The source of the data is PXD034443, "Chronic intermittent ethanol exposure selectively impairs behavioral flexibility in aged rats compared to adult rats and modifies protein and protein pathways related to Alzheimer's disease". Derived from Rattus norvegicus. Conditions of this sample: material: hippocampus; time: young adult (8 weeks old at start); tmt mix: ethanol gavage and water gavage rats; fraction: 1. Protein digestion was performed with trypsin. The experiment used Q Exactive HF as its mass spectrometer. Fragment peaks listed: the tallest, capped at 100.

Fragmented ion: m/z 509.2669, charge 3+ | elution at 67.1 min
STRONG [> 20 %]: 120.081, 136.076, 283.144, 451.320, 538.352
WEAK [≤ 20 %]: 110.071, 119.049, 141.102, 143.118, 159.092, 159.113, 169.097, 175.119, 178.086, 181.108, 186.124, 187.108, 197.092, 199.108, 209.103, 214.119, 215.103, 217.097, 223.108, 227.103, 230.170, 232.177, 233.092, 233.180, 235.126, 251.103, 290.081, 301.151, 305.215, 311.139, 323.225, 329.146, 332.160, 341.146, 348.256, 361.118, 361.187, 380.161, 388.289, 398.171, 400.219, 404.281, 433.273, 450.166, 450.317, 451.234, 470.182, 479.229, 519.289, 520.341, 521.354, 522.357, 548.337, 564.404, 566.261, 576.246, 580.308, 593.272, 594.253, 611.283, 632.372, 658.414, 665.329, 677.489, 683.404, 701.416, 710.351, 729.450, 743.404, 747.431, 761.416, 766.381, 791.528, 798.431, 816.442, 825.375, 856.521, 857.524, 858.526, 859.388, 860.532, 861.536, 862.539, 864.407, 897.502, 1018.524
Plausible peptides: {"FYSVNVDYSK[TMTpro]": 0.99}
Share of listed intensity explained: 71%
Bond coverage: 7 of 9
Identified fragments: 451.320 y1, 538.352 y2, 701.416 y3, 816.442 y4, 311.139 b2, 398.171 b3, 611.283 b5, 710.351 b6, 825.375 b7, 520.341 y2-H2O, 683.404 y3-H2O, 798.431 y4-H2O, 897.502 y5-H2O, 380.161 b3-H2O, 479.229 b4-H2O, 593.272 b5-H2O, 594.253 b5-NH3, 283.144 a2, 159.113 int SV-CO, 169.097 int SV-H2O, 186.124 int VN-CO, 187.108 int SV, 214.119 int VN, 215.103 int VD, 223.108 int YS-CO, 233.092 int YS-H2O, 251.103 int YS, 301.151 int SVN, 329.146 int NVD, 400.219 int SVNV, 120.081 immonium F, 136.076 immonium Y, 305.215 intact tag